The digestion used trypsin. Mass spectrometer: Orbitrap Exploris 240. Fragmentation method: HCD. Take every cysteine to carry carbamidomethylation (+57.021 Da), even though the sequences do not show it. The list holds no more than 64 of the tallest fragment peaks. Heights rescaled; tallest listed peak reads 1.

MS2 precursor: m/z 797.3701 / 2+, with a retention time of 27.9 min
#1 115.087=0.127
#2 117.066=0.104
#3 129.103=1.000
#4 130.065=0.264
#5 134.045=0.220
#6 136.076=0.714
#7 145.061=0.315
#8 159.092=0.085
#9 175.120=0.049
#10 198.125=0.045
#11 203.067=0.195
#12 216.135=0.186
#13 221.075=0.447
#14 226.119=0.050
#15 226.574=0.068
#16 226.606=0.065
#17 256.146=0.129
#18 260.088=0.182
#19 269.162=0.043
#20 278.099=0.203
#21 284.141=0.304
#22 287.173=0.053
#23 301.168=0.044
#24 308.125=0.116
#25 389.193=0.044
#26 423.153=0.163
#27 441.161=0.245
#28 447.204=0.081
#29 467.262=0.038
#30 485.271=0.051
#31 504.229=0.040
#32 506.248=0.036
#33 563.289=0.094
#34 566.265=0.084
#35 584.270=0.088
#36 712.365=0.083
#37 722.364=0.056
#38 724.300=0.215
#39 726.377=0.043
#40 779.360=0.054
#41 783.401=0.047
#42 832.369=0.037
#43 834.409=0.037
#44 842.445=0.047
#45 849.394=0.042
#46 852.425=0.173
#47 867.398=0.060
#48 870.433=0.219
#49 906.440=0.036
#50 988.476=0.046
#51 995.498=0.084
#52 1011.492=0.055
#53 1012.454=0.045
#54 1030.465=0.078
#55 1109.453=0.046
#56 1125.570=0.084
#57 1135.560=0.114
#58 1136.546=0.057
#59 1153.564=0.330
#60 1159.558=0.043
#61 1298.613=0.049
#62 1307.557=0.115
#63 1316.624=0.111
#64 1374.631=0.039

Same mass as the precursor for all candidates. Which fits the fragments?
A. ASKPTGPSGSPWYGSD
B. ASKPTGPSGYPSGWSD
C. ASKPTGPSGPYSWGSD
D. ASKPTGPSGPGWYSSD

Candidate A. Matched b and y ion counts: 14 for A, 8 for B, 10 for C and 8 for D.

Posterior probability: 0.99
Identified fragments:
136.076 Imm-Y
221.075 y2
1153.564 b12
145.061 int. SG
284.141 int. PW
441.161 y4
134.045 y1
870.433 b10
724.300 y6
278.099 y3
203.067 y2-18
216.135 int. SK
260.088 y3-18
852.425 b10-18
423.153 y4-18
256.146 int. PW-28
308.125 int. YGS
1307.557 y13
1135.560 b12-18
1316.624 b13
117.066 int. SG-28
159.092 Imm-W
1125.570 a12
447.204 int. PWY
1136.546 b12-17
287.173 b3
485.271 b5
1298.613 b13-18
783.401 b9
1109.453 y11
198.125 int. SK-18
726.377 b8
269.162 b3-18
467.262 b5-18